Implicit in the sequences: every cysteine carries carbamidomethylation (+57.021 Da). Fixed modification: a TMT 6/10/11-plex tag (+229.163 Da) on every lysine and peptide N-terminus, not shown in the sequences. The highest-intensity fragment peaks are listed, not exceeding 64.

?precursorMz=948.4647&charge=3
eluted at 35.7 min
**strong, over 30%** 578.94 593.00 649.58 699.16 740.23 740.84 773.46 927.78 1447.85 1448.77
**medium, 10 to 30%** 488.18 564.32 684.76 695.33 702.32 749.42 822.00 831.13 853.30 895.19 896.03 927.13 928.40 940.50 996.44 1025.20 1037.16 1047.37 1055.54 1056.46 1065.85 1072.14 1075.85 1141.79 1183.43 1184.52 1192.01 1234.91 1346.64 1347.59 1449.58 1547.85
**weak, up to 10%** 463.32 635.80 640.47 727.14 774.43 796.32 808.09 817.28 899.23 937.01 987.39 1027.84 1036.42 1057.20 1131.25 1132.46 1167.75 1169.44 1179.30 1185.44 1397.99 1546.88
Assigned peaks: 463.32 is y2; 564.32 is y3; 695.33 is y4; 796.32 is y5; 940.50 is y7; 1055.54 is y8; 1346.64 is y10; 1447.85 is y11; 1546.88 is y12; 899.23 is y14 2+; 927.78 is y15 2+; 1036.42 is y17 2+; 488.18 is b2; 773.46 is b5; 1047.37 is b8; 1184.52 is b9; 593.00 is b9 2+; 649.58 is b10 2+; 699.16 is b11 2+; 749.42 is b12 2+; 831.13 is b13 2+; 895.19 is b14 2+; 996.44 is b16 2+; 1169.44 is y20-H2O 2+; 774.43 is b5 iso1; 1185.44 is b9 iso1; 1347.59 is y10 iso1; 1448.77 is y11 iso1
Hits: {"EELGDGCGHLVTYQDSGTMTSK": "firm"}
Molecular formula: C113[13C]8H193N29[15N]2O43S2 | Theoretical neutral mass: 2842.3519 Da | Precursor error: +7.2 ppm | Explained intensity: 58% | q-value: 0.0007 | Source protein: Discoidin, CUB and LCCL domain-containing protein 1 (DCBLD1, Q8N8Z6) | Residues: 35-56 | Taxon: Homo sapiens | Cleavage: one end was not made by the enzyme | Order not shown by the fragments: E1-E2, L3-D5, G6-C7, S21-K22

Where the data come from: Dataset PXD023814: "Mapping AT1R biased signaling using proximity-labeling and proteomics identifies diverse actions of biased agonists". Taxonomy: Homo sapiens. Experimental condition: material: cells (streptavidin-enriched proximity-labeled proteins); genotype: doxycycline-inducible AT1R-APEX overexpression; extract: biotin-streptavidin enrichment; method: TMT multiplexed labeling, Orbitrap. Digestion enzyme: trypsin. The fragments were produced by CID. Fragment masses are of low resolution, good to about 0.5 m/z.